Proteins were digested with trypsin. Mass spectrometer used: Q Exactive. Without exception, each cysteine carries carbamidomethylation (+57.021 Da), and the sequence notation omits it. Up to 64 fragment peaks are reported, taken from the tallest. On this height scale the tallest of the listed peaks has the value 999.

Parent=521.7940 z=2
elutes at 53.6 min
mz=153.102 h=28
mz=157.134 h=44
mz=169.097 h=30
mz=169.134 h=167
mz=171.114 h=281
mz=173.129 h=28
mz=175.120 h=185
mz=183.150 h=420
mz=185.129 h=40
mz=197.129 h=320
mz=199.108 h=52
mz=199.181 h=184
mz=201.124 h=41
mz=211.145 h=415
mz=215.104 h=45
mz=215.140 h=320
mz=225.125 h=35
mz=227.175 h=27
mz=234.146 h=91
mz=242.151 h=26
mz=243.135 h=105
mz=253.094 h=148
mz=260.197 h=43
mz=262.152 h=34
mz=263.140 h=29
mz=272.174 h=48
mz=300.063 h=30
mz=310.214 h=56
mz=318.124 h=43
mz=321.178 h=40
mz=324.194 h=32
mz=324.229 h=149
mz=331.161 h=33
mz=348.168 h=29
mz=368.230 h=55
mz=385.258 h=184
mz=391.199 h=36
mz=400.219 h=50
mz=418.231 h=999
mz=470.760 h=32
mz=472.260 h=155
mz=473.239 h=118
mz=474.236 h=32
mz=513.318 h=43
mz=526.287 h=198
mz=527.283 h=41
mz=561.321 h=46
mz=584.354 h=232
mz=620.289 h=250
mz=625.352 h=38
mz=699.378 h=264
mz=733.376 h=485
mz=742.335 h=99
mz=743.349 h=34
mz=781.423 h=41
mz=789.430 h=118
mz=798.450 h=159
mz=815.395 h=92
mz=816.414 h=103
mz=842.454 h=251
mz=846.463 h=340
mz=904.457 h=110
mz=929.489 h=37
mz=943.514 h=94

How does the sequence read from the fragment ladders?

The neutral mass calculated from the precursor m/z 521.7940 and charge 2+ is 1041.573 Da.

Start at 19.018 (water plus a proton) and follow the y series from the C-terminus:
y2 234.146: +215.128 = a gap (could be K + S, in either order)
y3 321.178: +87.032 = S
y4 418.231: +97.053 = P
y6 620.289: +202.058 = a gap (could be A + M, or D + S, in either order)
y7 733.376: +113.087 = L/I
y8 846.463: +113.087 = L/I
y9 943.514: +97.051 = P
Whole peptide (MH+) minus the last y ion: 99.07 = V

For the b series, read from the N-terminus and start from a proton (1.007):
b2 197.129: +196.122 = a gap (could be P + V, in either order)
b3 310.214: +113.085 = L/I
b(n) 625.352: +315.138 = a gap (could be E + W, in either order)

Together the steps give VPLL{202.058}PS{215.128}, with each open stretch written as its mass. Each L may be isoleucine.

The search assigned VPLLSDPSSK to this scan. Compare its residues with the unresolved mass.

SD accounts for the 202.058 gap (calc. 202.059).
SK accounts for the 215.128 gap (calc. 215.127).
Total: 1041.571 Da calculated, 1041.573 Da from the precursor.

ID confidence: 99%
Annotated peaks: y4 = 418.231; y7 = 733.376; y8 = 846.463; b2 = 197.129; y6 = 620.289; int(PLLSD) = 526.287; a2 = 169.134; y9²⁺ = 472.260; int(PLL) = 324.229; y9 = 943.514; y2 = 234.146; b3 = 310.214; y4-H2O = 400.219; y3 = 321.178; b6 = 625.352